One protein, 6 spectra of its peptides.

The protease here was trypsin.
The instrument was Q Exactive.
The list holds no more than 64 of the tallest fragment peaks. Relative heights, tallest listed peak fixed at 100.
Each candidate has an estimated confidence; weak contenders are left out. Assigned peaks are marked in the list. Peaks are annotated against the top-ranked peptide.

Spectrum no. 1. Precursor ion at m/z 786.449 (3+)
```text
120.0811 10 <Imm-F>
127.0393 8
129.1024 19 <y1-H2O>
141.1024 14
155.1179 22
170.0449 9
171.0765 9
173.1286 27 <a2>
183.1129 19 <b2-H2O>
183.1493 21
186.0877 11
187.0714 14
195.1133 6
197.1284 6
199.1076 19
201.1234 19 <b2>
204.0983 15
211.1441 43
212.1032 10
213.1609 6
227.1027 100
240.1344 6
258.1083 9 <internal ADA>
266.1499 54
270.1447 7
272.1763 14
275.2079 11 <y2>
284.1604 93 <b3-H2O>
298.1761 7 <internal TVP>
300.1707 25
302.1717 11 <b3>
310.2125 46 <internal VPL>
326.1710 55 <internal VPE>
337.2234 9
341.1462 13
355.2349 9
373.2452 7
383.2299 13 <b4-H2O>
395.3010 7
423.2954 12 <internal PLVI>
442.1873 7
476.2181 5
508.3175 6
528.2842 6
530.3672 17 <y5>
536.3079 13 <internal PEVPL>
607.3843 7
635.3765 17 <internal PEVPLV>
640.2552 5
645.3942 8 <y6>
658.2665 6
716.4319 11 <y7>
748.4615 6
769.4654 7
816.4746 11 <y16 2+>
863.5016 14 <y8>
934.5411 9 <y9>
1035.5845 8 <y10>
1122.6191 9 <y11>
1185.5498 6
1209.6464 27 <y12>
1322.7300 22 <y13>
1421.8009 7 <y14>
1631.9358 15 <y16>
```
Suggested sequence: ISTVPEVPLVISSTAFADAAIKK, probability 99%

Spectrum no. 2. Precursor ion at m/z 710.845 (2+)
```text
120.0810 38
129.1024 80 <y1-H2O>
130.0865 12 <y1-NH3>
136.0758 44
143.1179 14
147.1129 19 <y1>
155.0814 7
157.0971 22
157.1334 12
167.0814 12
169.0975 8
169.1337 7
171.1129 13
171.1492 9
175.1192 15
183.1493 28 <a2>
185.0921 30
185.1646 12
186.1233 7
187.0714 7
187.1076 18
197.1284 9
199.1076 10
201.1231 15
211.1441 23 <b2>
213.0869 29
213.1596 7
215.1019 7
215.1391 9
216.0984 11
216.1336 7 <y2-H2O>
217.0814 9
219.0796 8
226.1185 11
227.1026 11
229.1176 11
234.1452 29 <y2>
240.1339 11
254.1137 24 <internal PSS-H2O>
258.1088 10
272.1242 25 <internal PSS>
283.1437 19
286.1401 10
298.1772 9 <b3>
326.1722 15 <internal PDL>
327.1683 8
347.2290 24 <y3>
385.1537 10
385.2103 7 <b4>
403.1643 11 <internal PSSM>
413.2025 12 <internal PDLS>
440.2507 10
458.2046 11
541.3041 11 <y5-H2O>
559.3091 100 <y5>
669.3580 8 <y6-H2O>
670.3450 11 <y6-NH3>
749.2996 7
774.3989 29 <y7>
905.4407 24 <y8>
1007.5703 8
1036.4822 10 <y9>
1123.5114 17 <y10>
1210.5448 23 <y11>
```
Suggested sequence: LPSSMMSQPDLSK, probability 99%

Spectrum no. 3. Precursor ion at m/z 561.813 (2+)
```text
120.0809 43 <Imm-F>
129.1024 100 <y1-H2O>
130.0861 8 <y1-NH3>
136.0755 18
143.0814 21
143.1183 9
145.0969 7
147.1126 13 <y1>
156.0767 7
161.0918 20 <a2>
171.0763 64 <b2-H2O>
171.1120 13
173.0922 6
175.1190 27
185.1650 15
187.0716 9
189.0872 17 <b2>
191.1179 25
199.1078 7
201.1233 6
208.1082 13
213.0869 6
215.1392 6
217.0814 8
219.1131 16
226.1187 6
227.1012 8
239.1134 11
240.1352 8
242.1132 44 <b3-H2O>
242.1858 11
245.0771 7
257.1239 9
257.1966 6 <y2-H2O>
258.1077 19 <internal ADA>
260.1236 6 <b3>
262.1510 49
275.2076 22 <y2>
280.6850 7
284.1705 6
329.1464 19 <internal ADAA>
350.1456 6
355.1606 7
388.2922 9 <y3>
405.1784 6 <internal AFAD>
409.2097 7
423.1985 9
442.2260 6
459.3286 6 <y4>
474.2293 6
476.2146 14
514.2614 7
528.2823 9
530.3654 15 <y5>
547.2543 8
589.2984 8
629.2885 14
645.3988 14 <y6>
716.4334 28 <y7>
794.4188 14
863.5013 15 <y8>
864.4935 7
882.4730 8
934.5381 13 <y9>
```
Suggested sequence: STAFADAAIKK, probability 99%

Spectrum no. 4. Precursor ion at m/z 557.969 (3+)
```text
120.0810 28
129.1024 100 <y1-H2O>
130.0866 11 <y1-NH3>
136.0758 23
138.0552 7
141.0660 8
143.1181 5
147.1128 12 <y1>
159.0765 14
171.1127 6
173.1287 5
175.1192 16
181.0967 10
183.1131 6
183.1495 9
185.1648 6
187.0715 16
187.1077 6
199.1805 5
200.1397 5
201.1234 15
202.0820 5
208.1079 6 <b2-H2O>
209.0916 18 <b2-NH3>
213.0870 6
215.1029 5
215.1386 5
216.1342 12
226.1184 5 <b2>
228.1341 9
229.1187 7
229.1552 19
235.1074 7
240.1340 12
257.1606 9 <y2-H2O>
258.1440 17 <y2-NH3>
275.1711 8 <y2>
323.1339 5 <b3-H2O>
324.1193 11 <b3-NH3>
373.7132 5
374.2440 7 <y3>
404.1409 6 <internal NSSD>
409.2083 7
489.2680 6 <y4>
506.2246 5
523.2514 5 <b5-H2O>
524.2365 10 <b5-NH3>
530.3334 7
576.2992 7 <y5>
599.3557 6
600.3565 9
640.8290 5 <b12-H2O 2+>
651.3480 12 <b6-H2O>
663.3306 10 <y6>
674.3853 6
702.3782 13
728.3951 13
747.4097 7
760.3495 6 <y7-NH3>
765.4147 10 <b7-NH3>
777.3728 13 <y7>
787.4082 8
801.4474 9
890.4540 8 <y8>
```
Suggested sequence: QPDLSKIINSSDVQK, probability 99%

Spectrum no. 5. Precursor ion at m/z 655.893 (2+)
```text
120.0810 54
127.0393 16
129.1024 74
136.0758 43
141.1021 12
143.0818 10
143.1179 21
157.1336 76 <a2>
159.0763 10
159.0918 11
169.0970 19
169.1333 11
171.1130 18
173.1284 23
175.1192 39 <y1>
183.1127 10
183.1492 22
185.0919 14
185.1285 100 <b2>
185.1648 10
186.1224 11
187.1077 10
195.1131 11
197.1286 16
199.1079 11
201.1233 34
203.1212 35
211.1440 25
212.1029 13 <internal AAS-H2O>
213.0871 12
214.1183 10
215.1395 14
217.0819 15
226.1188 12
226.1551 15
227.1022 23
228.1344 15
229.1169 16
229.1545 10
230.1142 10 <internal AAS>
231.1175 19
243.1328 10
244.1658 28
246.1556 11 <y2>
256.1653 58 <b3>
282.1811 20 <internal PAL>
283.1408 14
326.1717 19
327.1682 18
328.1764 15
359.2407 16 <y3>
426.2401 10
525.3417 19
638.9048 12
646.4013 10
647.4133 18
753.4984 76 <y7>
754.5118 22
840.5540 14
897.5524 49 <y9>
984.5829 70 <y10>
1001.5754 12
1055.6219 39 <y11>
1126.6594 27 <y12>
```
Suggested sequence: ALAASGSPALLLAR, probability 99%

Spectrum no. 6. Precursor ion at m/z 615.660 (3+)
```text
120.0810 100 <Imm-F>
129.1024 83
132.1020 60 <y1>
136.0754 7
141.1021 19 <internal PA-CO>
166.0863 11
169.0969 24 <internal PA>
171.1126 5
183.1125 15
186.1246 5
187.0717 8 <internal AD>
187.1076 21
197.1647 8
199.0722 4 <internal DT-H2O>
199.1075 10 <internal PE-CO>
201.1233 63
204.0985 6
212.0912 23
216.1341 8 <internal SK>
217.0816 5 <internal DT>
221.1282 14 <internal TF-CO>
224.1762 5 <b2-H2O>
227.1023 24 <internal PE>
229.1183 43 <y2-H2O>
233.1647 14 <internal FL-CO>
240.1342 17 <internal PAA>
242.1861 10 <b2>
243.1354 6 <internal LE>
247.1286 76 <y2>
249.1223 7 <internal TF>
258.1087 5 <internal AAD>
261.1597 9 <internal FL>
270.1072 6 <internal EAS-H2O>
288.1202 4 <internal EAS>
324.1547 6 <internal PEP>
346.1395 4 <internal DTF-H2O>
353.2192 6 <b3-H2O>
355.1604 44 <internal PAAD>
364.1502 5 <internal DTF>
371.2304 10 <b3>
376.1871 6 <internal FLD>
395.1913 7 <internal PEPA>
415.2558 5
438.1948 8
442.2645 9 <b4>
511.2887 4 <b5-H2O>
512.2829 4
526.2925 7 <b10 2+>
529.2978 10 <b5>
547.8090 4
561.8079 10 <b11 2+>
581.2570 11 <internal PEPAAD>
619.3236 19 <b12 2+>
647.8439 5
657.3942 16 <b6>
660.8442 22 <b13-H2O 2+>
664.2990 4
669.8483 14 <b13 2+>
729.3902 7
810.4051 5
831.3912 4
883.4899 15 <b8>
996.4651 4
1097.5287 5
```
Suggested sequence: KLEASKPEPAADTFLDL, probability 99%

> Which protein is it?
60S ribosomal protein (AA0117_g3753, A0A177DWF9, Alternaria alternata).

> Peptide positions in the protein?
ALAASGSPALLLAR (125-138), ISTVPEVPLVISSTAFADAAIKK (142-164), STAFADAAIKK (154-164), LPSSMMSQPDLSK (283-295), QPDLSKIINSSDVQK (290-304), KLEASKPEPAADTFLDL (351-367).

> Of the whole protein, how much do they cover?
Sequence coverage: 76/371 residues, 20%.